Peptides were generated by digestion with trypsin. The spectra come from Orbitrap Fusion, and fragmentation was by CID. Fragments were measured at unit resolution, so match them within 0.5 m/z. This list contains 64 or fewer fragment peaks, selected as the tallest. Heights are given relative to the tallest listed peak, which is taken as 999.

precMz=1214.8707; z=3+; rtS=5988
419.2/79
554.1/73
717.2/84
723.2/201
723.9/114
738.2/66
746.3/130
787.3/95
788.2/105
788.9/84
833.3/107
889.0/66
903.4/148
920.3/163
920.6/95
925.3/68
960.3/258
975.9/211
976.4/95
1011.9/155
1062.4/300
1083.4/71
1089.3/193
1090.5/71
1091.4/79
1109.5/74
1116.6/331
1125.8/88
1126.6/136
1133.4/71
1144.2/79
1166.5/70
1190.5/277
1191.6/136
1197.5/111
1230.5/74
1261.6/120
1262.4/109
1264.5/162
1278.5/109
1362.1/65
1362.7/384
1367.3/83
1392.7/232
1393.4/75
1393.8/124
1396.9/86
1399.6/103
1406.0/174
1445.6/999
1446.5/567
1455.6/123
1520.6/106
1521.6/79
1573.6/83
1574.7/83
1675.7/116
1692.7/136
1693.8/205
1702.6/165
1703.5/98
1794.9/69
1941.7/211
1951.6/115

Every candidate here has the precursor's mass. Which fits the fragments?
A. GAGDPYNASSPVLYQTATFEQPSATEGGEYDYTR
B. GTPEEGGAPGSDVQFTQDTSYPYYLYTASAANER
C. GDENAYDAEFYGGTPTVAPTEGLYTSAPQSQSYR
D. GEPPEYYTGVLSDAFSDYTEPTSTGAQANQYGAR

A (GAGDPYNASSPVLYQTATFEQPSATEGGEYDYTR). How many b and y ions match? 26 for A, 1 for B, 0 for C and 0 for D.

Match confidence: 0.99
Annotation: 554.1: y4, 717.2: y5, 903.4: y7, 960.3: y8, 1089.3: y9, 1190.5: y10, 1261.6: y11, 1445.6: y13, 723.2: y13++, 1573.6: y14, 787.3: y14++, 1702.6: y15, 925.3: y16++, 975.9: y17++, 1062.4: y19++, 1125.8: y20++, 1264.5: y22++, 1406.0: y25++, 746.3: b8, 833.3: b9, 920.3: b10, 1116.6: b12, 1392.7: b14, 1520.6: b15, 1692.7: b17, 1399.6: b28++, 1262.4: y11 isotope, 1446.5: y13 isotope, 1521.6: b15 isotope, 1574.7: y14 isotope, 1703.5: y15 isotope